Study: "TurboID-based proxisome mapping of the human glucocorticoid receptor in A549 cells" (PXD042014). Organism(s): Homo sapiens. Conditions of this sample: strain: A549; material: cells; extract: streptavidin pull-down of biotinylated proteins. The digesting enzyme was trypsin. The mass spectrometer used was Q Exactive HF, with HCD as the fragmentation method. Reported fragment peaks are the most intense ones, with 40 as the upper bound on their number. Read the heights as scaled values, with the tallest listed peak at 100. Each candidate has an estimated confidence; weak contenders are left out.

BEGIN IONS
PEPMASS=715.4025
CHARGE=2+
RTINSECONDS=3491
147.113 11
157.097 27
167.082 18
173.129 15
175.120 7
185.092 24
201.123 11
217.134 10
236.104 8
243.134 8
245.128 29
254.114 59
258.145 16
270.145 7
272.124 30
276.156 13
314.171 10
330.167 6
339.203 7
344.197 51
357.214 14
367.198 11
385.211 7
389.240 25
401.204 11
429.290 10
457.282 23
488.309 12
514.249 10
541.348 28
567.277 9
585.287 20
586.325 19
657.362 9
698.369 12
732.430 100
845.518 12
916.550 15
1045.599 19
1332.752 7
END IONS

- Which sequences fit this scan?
  - PSSIEAIPFVIEK: very high, 99%

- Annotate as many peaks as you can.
  y1 at 147.113; a2 at 157.097; b2-18 at 167.082; internal SI-28 at 173.129; b2 at 185.092; internal SI at 201.123; internal PF-28 at 217.134; internal IE at 243.134; internal PF at 245.128; b3-18 at 254.114; y2-18 at 258.145; b3 at 272.124; y2 at 276.156; internal IEA at 314.171; internal SIE at 330.167; internal PFV at 344.197; a4 at 357.214; b4-18 at 367.198; b4 at 385.211; y3 at 389.240; internal SIEA at 401.204; internal IPFV at 457.282; y4 at 488.309; b5 at 514.249; b6-18 at 567.277; b6 at 585.287; internal PFVIE at 586.325; b7 at 698.369; y6 at 732.430; y7 at 845.518; y8 at 916.550; y9 at 1045.599; y12 at 1332.752

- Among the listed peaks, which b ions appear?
  b2, b3, b4, b5, b6 and b7.

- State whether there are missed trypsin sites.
  Missed sites: 0.

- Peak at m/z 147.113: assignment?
  For m/z 147.113, the assignment is y1: the last residue (K), charge 1+.

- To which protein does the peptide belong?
  2-hydroxyacyl-CoA lyase 1 (HACL1, Q9UJ83), residues 141 to 153.